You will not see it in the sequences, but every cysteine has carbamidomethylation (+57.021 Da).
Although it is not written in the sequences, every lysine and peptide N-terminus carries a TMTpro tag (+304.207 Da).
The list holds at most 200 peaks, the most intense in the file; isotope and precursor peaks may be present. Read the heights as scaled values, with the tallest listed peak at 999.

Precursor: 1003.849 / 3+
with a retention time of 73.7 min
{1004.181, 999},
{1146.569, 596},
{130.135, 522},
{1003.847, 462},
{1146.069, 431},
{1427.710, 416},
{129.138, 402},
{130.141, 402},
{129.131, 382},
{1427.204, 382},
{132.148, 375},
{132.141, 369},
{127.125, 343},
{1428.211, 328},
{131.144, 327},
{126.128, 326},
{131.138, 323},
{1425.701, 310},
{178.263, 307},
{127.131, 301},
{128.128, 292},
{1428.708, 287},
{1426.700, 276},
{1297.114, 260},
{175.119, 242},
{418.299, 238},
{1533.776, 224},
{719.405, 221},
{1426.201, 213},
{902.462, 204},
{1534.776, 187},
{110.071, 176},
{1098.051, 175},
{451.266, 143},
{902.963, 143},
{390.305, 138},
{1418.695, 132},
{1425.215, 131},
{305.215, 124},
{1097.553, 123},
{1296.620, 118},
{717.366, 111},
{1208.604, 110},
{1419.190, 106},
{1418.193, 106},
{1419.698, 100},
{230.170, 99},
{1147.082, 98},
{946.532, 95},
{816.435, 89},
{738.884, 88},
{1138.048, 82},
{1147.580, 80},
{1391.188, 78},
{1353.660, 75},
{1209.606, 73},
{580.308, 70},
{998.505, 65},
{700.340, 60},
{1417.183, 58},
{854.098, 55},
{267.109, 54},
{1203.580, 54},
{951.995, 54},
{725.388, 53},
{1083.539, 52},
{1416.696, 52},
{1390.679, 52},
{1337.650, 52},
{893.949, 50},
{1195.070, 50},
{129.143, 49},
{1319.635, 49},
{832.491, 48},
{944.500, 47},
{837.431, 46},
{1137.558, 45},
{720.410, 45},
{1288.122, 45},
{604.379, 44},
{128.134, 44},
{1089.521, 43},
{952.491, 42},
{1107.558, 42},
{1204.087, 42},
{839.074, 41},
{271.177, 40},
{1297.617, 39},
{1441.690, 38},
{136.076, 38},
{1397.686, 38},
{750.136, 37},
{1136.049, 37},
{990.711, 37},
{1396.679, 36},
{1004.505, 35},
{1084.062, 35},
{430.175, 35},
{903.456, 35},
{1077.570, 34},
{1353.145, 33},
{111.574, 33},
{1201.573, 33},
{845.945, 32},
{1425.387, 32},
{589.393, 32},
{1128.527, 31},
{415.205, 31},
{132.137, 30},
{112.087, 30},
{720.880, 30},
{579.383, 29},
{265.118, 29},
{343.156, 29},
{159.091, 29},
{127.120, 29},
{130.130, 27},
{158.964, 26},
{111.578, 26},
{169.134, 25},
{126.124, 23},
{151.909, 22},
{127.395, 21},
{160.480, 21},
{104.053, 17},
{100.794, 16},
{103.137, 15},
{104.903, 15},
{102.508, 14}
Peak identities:
immonium M 104.053
immonium H 110.071
immonium R-NH3 112.087
reporter 126.124
reporter 126.128
reporter 127.120
reporter 127.125
reporter 127.131
reporter 128.128
reporter 128.134
reporter 129.131
reporter 129.138
reporter 129.143
reporter 130.130
reporter 130.135
reporter 130.141
reporter 131.138
reporter 131.144
reporter 132.137
reporter 132.141
reporter 132.148
immonium Y 136.076
immonium W 159.091
y1+ 175.119
int(TY) 265.118
int(HE) 267.109
y2-NH3+ 271.177
whole tag 305.215
a1+ 390.305
b1+ 418.299
int(HEY) 430.175
y3+ 451.266
y4+ 580.308
b2+ 604.379
y5-NH3+ 700.340
y5+ 717.366
b3+ 719.405
b3+ isotope 720.410
b9++ 738.884
y6+ 816.435
b4+ 832.491
y14-NH3++ 893.949
y14++ 902.462
y14++ isotope 902.963
y7+ 944.500
b5+ 946.532
b13++ 951.995
b13++ isotope 952.491
precursor+++ 1003.847
precursor+++ isotope 1004.181
b6+ 1077.570
y17++ 1089.521
b15++ 1097.553
b15++ isotope 1098.051
y8+ 1107.558
y18-NH3++ 1137.558
y18++ 1146.069
y18++ isotope 1146.569
y19-NH3++ 1195.070
y19++ 1203.580
y19++ isotope 1204.087
y9+ 1208.604
y9+ isotope 1209.606
y20-NH3++ 1288.122
y20++ 1296.620
y20++ isotope 1297.114
y20++ 2nd isotope 1297.617
y10-H2O+ 1319.635
y10+ 1337.650
b19-NH3++ 1353.145
b20++ 1418.193
b20++ isotope 1418.695
b20++ 2nd isotope 1419.190
b20++ 3rd isotope 1419.698
y12+ 1533.776
y12+ isotope 1534.776
Hits:
#1 IWDLNMENRPVETYQVHEYLR: 0.99
Molecular formula: C129[13C]7H206N34[15N]2O39S
Calculated monoisotopic mass: 3008.5139 Da
Explained intensity: 73%
Backbone bonds with an ion: 17 of 20
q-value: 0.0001
Protein match: Serine/threonine-protein phosphatase 2A 55 kDa regulatory subunit B alpha isoform (Ppp2r2a, Q6P1F6)
Precursor neutral mass: 3008.525 Da
Stretches of unproven order: N8-R9, P10-V11, Y19-L20

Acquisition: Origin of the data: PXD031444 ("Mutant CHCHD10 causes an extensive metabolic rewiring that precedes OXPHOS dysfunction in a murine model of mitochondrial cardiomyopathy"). Taxonomy: Mus musculus. Sample conditions: material: heart. The proteins had been digested by trypsin. Fragmentation was carried out by HCD, with Orbitrap Fusion Lumos as the instrument.